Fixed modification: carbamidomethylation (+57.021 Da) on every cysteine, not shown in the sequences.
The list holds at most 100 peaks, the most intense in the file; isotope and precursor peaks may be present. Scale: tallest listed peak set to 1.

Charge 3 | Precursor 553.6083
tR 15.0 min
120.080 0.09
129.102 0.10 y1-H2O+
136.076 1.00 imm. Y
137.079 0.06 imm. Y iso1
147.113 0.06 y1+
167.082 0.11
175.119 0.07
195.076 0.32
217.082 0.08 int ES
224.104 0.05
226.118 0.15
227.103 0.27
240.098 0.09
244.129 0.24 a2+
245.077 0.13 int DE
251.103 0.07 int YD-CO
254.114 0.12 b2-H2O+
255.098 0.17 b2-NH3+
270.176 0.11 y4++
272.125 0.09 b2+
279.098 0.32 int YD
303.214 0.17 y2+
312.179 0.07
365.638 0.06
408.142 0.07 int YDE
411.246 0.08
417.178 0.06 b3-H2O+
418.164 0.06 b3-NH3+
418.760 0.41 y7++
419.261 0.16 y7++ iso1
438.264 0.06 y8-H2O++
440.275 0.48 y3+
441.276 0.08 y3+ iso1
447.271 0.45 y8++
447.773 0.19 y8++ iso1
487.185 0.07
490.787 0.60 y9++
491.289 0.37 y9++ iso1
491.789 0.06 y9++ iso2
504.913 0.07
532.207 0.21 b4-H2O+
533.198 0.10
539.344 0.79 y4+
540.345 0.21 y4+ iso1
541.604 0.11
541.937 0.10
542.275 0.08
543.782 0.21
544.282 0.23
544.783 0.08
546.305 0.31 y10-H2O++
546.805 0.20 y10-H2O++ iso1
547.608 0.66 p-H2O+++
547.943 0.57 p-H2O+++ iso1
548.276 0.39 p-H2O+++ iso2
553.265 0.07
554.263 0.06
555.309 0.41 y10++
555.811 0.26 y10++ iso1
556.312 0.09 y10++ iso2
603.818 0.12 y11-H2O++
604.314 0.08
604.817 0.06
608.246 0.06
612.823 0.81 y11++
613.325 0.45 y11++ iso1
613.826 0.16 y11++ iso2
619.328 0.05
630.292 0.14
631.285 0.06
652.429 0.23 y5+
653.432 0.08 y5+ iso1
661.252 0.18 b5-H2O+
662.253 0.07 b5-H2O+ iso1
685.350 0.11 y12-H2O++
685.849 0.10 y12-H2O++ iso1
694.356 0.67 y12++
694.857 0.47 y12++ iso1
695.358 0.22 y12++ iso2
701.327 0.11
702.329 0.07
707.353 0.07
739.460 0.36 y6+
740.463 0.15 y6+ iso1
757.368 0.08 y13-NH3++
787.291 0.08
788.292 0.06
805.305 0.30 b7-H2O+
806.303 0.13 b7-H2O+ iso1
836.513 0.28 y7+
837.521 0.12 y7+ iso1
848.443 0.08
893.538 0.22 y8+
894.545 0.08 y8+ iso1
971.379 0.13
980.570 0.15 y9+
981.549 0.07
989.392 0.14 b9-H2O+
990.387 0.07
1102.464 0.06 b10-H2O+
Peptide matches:
1) QE[+14.0157]YDESGPSIVHRK	good
Formula: C71H111N21O25
Calculated mass: 1657.8060 Da
Matched intensity: 81%
Bond coverage: 12 of 13

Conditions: The sample comes from Homo sapiens. The sample: strain: RPMI8226; material: myeloma cell line immunoprecipitate; genotype: transfected with HA-EZH2 plasmid; treatment: anti-HA immunoprecipitation (bait HA-EZH2); extract: anti-HA immunoprecipitate, SDS-PAGE gel band, trypsin digest. Digestion of the proteins employed trypsin. The measurements used LTQ Orbitrap as the mass spectrometer and HCD for fragmentation.